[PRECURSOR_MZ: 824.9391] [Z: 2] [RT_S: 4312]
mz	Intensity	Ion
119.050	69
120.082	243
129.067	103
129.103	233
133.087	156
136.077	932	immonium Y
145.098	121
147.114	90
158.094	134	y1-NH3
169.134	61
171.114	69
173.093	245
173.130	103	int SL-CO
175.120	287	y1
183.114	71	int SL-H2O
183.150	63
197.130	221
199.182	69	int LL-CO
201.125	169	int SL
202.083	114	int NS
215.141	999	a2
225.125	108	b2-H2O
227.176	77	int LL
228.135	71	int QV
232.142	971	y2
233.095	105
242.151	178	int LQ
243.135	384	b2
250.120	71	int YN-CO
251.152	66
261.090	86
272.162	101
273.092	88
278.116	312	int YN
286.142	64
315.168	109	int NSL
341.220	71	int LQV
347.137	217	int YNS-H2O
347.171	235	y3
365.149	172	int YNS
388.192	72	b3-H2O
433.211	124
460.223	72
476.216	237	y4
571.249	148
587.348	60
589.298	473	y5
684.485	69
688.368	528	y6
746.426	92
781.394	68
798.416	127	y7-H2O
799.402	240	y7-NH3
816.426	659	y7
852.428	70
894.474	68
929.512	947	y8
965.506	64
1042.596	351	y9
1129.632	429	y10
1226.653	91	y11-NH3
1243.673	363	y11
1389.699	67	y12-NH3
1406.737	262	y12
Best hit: EIYNSLLQVLEDGR
Confidence: secure
Also possible: none in contention
Calculated monoisotopic mass: 1647.8468 Da | Explained intensity: 78% | Backbone bonds with an ion: 12 of 13 | Cleavage: one end was not made by the enzyme | Residues whose order the peaks leave open: E1-I2

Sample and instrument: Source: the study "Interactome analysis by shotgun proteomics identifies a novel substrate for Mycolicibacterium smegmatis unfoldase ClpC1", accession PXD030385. Source organism: Mycolicibacterium smegmatis MC2 155. Digestion enzyme: trypsin. MS/MS acquired on Q Exactive.